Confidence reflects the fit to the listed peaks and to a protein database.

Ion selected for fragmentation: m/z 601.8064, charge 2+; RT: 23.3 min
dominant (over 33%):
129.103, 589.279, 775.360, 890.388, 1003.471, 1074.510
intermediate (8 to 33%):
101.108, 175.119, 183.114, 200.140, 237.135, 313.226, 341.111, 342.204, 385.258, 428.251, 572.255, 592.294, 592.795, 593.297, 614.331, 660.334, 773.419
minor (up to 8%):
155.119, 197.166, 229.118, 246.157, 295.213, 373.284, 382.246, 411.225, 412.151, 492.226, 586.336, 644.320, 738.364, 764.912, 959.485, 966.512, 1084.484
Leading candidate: KALDWPGMER
Chance of being right: 99%
Mods: none | Precursor mass error: +5.7 ppm | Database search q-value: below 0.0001 | Source protein: Phosphomethylpyrimidine synthase (thiC, Q72C73) | Species: Nitratidesulfovibrio vulgaris | Observed mass: 1201.598 Da | Residues the ladder does not order: G7-E9
Marked peaks: a1 (101.11) | y1 (175.12) | b2-NH3 (183.11) | b2 (200.14) | int LD (229.12) | b3-H2O (295.21) | b3 (313.23) | b4-NH3 (411.23) | b4 (428.25) | y4 (492.23) | y5-NH3 (572.26) | a5 (586.34) | y5 (589.28) | p-H2O++ (592.80) | p-NH3++ (593.30) | b5 (614.33) | y6 (775.36) | y7 (890.39) | y8 (1003.47) | y9 (1074.51)

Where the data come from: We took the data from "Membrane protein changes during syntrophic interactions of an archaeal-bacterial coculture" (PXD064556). Species listed for the study: Nitratidesulfovibrio vulgaris str. Hildenborough and Methanococcus maripaludis S2. Recorded for this sample: material: whole cells; medium: CCMA medium, anaerobic, 37 °C; time: stationary phase. Protein digestion was performed with trypsin. Recorded with HCD fragmentation (instrument: Orbitrap Exploris 480).